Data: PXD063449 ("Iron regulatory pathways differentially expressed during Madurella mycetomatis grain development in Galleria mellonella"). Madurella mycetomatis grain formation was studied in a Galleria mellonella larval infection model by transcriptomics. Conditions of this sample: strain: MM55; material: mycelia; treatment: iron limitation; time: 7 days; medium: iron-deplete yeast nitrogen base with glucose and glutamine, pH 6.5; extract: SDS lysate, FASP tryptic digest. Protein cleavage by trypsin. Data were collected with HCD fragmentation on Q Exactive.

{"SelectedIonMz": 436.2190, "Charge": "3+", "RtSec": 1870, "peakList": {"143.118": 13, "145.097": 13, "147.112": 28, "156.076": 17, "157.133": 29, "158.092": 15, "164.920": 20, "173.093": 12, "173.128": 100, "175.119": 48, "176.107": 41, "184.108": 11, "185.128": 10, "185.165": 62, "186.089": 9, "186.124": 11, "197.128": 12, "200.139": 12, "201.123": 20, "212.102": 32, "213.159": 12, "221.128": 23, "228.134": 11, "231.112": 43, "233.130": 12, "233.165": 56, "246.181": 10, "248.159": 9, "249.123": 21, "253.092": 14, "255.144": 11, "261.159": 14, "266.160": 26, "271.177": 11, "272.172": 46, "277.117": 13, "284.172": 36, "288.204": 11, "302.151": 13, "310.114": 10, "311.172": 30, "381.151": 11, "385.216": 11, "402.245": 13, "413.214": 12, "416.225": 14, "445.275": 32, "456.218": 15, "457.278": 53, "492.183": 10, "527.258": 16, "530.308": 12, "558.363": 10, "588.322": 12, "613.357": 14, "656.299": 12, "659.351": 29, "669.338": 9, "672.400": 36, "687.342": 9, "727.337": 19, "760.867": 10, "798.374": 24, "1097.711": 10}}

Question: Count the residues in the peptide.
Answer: It has 12 residues.

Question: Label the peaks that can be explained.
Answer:
mz,ion
147.11,y1 +K
284.17,y2 +H
456.22,y4 +GD
527.26,y5 +A
656.30,y6 +E
727.34,y7 +A
798.37,y8 +A
261.16,b2 +FI
266.16,y2-H2O
233.17,a2

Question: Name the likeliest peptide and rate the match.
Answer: FIFTAAEAGDHK - 99%

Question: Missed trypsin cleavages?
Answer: Missed cleavages: none.

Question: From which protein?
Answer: Protein ERP1 (MMYC01_208879, A0A175VTC3), residues 88 to 99.